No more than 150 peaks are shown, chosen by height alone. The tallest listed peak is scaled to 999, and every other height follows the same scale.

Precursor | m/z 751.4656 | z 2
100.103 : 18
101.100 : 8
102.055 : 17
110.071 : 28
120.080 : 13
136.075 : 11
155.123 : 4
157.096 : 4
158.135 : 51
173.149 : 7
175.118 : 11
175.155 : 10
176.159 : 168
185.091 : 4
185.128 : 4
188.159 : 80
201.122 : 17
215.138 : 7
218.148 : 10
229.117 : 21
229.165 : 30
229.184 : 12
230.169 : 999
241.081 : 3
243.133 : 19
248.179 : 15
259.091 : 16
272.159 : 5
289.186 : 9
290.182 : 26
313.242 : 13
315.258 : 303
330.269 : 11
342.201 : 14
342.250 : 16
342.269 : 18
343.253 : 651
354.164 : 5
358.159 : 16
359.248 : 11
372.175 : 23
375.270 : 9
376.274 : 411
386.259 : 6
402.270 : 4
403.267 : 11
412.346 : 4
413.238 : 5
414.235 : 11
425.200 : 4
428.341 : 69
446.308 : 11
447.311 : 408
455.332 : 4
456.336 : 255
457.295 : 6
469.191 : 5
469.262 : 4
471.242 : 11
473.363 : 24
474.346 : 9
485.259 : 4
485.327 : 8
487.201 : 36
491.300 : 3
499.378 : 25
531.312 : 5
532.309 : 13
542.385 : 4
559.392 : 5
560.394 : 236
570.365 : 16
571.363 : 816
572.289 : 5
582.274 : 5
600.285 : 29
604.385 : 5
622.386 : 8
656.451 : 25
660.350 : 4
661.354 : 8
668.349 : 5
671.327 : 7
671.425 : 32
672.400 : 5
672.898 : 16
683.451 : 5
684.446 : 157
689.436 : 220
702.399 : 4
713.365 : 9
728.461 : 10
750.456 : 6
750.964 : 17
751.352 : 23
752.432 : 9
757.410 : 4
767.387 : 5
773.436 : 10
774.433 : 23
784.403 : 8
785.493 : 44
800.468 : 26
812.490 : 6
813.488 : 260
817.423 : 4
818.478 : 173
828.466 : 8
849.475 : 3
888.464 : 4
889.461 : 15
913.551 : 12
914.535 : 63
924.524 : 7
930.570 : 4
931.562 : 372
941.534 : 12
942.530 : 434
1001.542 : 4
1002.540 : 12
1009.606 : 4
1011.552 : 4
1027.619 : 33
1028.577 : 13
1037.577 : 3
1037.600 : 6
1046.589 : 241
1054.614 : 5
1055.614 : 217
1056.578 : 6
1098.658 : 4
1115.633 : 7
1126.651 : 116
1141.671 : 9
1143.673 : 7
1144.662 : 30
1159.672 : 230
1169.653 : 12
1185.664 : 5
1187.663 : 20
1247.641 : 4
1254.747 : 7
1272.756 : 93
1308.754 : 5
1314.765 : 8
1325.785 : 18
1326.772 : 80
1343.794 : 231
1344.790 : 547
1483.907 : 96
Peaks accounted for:
376.274 → y1 +K[+229.1629]
447.311 → y2 +A
560.394 → y3 +I
689.436 → y4 +E
818.478 → y5 +E
931.562 → y6 +L
1046.589 → y7 +D
1159.672 → y8 +I
343.253 → b1 +[+229.1629]-L
456.336 → b2 +I
571.363 → b3 +D
684.446 → b4 +L
813.488 → b5 +E
942.530 → b6 +E
1055.614 → b7 +I
1126.651 → b8 +A
359.248 → y1-NH3
542.385 → y3-H2O
671.425 → y4-H2O
800.468 → y5-H2O
913.551 → y6-H2O
914.535 → y6-NH3
1028.577 → y7-H2O
1141.671 → y8-H2O
924.524 → b6-H2O
1037.600 → b7-H2O
315.258 → a1
428.341 → a2
656.451 → a4
785.493 → a5
1027.619 → a7
1098.658 → a8
185.128 → internal IA
201.122 → internal ID-CO
215.138 → internal LE-CO
229.117 → internal ID
241.081 → internal EE-H2O
243.133 → internal LE
259.091 → internal EE
342.201 → internal IDL
354.164 → internal LEE-H2O
358.159 → internal DLE
372.175 → internal LEE
471.242 → internal IDLE
485.259 → internal LEEI
487.201 → internal DLEE
102.055 → imm. E
230.169 → cleaved tag
Candidate peptides:
- [+229.1629]-LIDLEEIAK[+229.1629] (prob. 99%)
Modified residues: a TMT 6/10/11-plex tag on the N-terminus and a TMT 6/10/11-plex tag on K9 | Elemental formula: C63[13C]8H122N12[15N]2O20 | Monoisotopic mass: 1500.9169 Da | Error: -0.2 ppm | Matched intensity: 76% | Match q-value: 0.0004 | Source protein: Staphylococcal nuclease domain-containing protein 1 (NEMVEDRAFT_v1g183195, A7RXU0) | Taxon: Nematostella vectensis | Neutral mass: 1500.917 Da | Order taken from the database: none

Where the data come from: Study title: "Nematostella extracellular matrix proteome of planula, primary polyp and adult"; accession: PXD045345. The sample under study is from Nematostella vectensis. Experimental condition: material: decellularized mesoglea (extracellular matrix). Proteins were digested with trypsin. MS used: Q Exactive.